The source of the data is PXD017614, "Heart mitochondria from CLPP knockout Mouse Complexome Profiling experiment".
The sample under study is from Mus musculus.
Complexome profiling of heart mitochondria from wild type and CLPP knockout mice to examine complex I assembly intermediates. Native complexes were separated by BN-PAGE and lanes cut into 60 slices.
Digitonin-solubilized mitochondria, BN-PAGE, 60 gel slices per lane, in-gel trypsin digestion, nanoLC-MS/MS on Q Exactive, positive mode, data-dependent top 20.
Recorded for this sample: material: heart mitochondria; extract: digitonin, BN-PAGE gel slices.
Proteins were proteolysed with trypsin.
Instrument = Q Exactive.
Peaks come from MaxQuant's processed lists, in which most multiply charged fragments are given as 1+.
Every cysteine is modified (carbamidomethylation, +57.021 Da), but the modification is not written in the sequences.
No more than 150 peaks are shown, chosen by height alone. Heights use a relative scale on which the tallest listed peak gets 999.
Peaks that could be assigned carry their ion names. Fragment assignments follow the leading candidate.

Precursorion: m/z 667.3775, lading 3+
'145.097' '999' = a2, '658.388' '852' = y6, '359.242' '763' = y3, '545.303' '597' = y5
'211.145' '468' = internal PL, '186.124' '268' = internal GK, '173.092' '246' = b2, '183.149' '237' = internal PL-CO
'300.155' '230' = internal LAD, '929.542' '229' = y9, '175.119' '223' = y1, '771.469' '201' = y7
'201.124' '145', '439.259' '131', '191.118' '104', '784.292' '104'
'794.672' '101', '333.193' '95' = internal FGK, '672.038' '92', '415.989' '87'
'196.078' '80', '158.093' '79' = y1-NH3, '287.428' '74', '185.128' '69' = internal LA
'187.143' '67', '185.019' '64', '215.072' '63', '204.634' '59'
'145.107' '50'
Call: TAFGKPLVEQGTILADIAR (confidence 90%)
Mods: none; Precursor error: +0.2 ppm; Matched intensity: 82%; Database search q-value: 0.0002; Precursor neutral mass: 1999.111 Da; Residues the ladder does not order: T1-A2, F3-Q10, G11-T12, A15-D16, I17-A18